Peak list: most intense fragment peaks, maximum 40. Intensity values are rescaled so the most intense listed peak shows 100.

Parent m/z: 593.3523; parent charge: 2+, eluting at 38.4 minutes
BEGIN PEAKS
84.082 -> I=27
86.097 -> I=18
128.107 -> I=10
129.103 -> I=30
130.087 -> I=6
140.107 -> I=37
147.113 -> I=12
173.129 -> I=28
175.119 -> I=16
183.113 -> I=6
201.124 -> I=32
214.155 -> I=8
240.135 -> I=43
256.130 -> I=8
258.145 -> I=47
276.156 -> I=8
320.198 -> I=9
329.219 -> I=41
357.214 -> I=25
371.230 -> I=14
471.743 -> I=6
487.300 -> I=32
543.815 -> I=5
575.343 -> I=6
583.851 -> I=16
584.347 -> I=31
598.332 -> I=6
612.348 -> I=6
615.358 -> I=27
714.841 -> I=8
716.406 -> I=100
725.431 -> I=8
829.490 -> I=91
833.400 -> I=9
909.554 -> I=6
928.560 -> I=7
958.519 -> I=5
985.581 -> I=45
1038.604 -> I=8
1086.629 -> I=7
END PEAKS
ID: VTGVITQGAK[Propionyl]R - good, 90%
Modifications: propionylation on K10
Chemical formula: C51H92N16O16
Calculated mass: 1184.6877 Da
Error: +2.0 ppm
Share of listed intensity explained: 72%
Backbone bonds with an ion: 8 of 10
Protein: EGF-like repeat and discoidin I-like domain-containing protein 3 (EDIL3, O43854)
Location: 226-236
Taxon: Homo sapiens
Neutral mass: 1184.690 Da
Residues the ladder does not order: G8-K10
Fragment matches:
BEGIN PEAKS
84.082 -> I=27 [unknown]
86.097 -> I=18 [imm(L/I)]
128.107 -> I=10 [unknown]
129.103 -> I=30 [unknown]
130.087 -> I=6 [unknown]
140.107 -> I=37 [unknown]
147.113 -> I=12 [unknown]
173.129 -> I=28 [a2]
175.119 -> I=16 [y1]
183.113 -> I=6 [b2-H2O]
201.124 -> I=32 [b2]
214.155 -> I=8 [unknown]
240.135 -> I=43 [b3-H2O]
256.130 -> I=8 [unknown]
258.145 -> I=47 [b3]
276.156 -> I=8 [unknown]
320.198 -> I=9 [unknown]
329.219 -> I=41 [a4]
357.214 -> I=25 [b4]
371.230 -> I=14 [internal TGVI]
471.743 -> I=6 [unknown]
487.300 -> I=32 [y4]
543.815 -> I=5 [y10²⁺]
575.343 -> I=6 [unknown]
583.851 -> I=16 [unknown]
584.347 -> I=31 [precursor-H2O²⁺]
598.332 -> I=6 [y5-NH3]
612.348 -> I=6 [unknown]
615.358 -> I=27 [y5]
714.841 -> I=8 [unknown]
716.406 -> I=100 [y6]
725.431 -> I=8 [unknown]
829.490 -> I=91 [y7]
833.400 -> I=9 [unknown]
909.554 -> I=6 [unknown]
928.560 -> I=7 [y8]
958.519 -> I=5 [unknown]
985.581 -> I=45 [y9]
1038.604 -> I=8 [unknown]
1086.629 -> I=7 [y10]
END PEAKS

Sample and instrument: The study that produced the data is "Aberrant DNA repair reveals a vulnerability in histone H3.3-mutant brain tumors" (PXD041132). The sample under study is from Homo sapiens. Sample conditions: strain: U2OS; material: cells (histone gel bands from total extract). Protease for the digest: trypsin. Instrument: Q Exactive HF; fragmentation: HCD.